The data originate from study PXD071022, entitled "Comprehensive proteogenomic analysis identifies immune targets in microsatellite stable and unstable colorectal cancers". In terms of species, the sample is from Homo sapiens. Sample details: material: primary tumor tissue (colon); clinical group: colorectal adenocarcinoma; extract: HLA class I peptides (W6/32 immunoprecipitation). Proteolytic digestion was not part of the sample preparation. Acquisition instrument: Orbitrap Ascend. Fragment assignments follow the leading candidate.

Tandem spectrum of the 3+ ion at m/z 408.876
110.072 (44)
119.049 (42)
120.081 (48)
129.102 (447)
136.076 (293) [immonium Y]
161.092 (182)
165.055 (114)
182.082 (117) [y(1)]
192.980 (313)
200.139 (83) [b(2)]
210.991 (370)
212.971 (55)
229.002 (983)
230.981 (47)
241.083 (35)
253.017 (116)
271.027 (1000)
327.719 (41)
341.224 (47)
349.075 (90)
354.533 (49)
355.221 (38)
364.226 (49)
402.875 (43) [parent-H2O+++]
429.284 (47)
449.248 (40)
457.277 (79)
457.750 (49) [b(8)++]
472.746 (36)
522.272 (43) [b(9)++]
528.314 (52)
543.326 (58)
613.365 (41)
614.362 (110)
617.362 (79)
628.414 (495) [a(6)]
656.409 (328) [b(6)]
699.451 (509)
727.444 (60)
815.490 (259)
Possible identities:
- AKKKEAEEEY (very likely)
Mods: none | Molecular formula: C53H85N13O20 | Explained intensity: 21% | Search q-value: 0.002 | Protein's organism: Homo sapiens | Order not fixed by the main ion series: A1-K2, K3-A6